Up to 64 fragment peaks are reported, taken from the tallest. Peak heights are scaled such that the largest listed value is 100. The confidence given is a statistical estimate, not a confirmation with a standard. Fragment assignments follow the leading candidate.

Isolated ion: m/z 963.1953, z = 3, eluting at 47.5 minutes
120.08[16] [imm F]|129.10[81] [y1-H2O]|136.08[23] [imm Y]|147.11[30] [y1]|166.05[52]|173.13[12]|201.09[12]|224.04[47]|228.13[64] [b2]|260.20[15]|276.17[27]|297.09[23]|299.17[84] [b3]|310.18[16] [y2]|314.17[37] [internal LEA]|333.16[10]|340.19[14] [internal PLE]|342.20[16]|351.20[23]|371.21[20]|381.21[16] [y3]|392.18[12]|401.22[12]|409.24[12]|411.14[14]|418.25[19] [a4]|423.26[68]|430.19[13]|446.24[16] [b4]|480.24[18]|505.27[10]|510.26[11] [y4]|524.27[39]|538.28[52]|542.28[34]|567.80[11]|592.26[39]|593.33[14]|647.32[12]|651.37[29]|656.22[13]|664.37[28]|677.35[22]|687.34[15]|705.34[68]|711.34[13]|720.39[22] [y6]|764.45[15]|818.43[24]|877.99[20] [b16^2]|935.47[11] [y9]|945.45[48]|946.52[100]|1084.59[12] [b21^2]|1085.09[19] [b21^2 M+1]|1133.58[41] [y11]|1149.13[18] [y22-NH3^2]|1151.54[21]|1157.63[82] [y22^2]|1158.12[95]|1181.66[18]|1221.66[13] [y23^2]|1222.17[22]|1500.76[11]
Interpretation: INAFKPTAERPFVLGLPTGGTPLEAYK - 90%
Modified residues: none | Calculated monoisotopic mass: 2886.5644 Da | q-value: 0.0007 | Observed mass: 2886.564 Da | Residues whose order the peaks leave open: I1-N2, P6-L16, P17-T18, G19-T21, P22-L23

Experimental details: The proteins were cleaved with trypsin. Recorded on Q Exactive HF.